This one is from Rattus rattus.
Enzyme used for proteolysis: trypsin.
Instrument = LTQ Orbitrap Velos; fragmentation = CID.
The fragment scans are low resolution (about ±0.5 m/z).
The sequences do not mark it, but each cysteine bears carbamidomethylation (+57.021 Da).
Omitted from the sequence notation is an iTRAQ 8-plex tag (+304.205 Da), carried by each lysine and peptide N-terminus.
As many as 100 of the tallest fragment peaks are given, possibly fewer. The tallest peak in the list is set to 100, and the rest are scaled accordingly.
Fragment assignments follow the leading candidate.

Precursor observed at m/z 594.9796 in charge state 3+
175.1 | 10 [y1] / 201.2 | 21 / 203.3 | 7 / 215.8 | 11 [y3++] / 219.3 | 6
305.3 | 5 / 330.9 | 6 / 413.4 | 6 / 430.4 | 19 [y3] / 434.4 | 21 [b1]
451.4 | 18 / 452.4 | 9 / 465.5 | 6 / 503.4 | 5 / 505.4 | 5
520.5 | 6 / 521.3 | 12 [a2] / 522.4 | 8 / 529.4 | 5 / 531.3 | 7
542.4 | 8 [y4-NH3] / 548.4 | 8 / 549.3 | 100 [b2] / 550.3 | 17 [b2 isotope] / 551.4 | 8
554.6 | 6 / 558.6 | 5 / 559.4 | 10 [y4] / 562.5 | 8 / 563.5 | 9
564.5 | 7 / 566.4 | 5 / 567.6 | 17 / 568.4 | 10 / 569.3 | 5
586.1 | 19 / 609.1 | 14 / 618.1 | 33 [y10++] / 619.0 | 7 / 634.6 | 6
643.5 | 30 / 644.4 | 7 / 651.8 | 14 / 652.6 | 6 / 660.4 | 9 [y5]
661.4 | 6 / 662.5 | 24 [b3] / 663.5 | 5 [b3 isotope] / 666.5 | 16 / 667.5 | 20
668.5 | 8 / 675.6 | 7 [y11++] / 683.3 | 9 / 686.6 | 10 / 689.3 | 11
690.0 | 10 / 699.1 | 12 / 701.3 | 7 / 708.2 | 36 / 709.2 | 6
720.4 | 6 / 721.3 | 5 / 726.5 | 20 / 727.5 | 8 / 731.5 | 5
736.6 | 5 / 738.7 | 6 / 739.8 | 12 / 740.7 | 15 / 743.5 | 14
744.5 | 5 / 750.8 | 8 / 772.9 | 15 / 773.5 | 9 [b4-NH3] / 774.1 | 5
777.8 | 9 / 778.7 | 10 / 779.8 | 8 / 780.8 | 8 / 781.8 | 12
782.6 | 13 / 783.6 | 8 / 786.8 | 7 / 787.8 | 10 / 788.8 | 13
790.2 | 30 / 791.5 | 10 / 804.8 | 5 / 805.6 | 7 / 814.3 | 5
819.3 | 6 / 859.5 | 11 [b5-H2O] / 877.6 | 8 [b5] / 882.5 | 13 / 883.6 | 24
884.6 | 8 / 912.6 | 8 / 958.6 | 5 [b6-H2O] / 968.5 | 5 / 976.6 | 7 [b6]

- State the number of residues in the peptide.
  12 residues long.

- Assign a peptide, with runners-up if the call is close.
  EDIQSVM[Oxidation]TEVRR (very strong, 99%)